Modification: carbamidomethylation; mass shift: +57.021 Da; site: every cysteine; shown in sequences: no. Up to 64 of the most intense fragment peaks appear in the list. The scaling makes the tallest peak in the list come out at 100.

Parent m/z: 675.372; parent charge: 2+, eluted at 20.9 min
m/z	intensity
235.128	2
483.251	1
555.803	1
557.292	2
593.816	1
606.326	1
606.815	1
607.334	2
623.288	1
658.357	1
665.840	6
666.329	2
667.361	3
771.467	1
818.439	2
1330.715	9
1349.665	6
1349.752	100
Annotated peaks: no ion series assigned
Proposed peptide: FREEQKPLFR
Conf.: possible, 60%

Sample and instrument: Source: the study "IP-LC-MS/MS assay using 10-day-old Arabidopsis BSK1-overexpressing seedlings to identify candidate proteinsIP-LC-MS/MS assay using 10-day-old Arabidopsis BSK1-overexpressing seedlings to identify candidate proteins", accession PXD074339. The specimen is from Arabidopsis thaliana. The sample: material: seedlings; time: 10 days; extract: anti-GFP immunoprecipitation. Proteins were proteolysed with trypsin. Acquisition details: instrument timsTOF Pro, fragmentation CID.